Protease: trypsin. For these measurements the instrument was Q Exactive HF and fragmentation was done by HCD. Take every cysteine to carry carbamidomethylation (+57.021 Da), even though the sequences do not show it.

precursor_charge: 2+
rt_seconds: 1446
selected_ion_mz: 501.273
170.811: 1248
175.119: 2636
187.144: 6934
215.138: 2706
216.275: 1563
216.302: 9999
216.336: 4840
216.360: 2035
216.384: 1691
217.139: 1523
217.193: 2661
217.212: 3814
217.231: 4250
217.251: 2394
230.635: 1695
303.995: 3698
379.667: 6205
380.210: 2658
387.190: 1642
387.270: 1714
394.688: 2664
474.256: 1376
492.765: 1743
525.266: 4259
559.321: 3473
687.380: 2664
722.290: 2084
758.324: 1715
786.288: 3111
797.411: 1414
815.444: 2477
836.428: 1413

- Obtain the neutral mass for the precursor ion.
  A neutral mass of 1000.531 Da follows from (m/z − 1.00728) × 2.

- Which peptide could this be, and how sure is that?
  VSQQGDLVR - 99%

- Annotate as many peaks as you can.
  559.321 = y(5), 687.380 = y(6), 175.119 = y(1), 815.444 = y(7), 492.765 = p-NH3^2, 387.270 = y(3)

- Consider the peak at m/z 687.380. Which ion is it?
  m/z 687.380 = y(6); the last 6 residues (QGDLVR), charge 1+.

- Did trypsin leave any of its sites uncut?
  There are none.

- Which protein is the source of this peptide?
  Bifunctional glutamate/proline--tRNA ligase (eprs1, A0A8M3ARK1), residues 1000 to 1008.